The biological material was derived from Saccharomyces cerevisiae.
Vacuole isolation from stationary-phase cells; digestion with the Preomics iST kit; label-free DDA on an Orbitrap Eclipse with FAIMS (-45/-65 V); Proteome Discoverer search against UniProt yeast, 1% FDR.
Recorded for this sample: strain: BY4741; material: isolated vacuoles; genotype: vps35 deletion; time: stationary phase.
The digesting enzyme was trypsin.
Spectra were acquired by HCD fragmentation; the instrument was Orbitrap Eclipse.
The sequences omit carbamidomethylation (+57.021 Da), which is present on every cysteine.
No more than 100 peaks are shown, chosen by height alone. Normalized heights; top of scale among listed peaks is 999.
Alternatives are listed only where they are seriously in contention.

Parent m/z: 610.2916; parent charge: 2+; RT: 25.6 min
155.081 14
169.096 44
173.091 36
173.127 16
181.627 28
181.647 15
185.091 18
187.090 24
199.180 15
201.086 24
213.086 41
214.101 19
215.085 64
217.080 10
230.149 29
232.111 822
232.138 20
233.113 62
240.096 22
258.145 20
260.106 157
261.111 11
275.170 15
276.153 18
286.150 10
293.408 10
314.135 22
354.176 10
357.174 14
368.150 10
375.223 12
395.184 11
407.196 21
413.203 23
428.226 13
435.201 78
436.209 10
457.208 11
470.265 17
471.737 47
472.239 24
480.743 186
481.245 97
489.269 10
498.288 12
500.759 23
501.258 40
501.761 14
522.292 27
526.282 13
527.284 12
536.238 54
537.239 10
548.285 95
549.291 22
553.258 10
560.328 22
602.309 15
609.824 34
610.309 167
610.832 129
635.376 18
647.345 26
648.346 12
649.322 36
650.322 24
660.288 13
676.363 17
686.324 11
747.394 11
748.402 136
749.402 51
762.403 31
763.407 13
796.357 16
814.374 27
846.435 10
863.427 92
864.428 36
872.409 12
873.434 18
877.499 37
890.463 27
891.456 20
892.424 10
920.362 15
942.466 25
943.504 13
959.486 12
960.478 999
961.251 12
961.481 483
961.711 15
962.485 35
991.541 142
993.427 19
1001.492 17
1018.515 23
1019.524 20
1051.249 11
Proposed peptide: CVPDTVLCGAK
ID confidence: very strong, 99%
Other contenders: nothing close
Modified residues: only the fixed ones
Formula: C50H86N14O17S2
Precursor mass error: -4.1 ppm
Bonds covered: 6 of 10
Source protein: Probable ATP-dependent permease (ADP1, P25371)
Protein positions: 234-244
Organism: Saccharomyces cerevisiae
Neutral mass: 1218.569 Da
Fragment ions: 185.091 -> internal PD-CO | 213.086 -> internal PD | 217.080 -> internal DT | 232.111 -> a(2)+ | 233.113 -> a(2)+ iso1 | 258.145 -> y(3)-NH3+ | 260.106 -> b(2)+ | 261.111 -> b(2)+ iso1 | 275.170 -> y(3)+ | 314.135 -> internal PDT | 413.203 -> internal VPDT | 435.201 -> y(4)+ | 436.209 -> y(4)+ iso1 | 471.737 -> y(9)-H2O++ | 472.239 -> y(9)-H2O++ iso1 | 480.743 -> y(9)++ | 481.245 -> y(9)++ iso1 | 548.285 -> y(5)+ | 549.291 -> y(5)+ iso1 | 748.402 -> y(7)+ | 749.402 -> y(7)+ iso1 | 863.427 -> y(8)+ | 864.428 -> y(8)+ iso1 | 942.466 -> y(9)-H2O+ | 960.478 -> y(9)+ | 961.481 -> y(9)+ iso1 | 962.485 -> y(9)+ iso2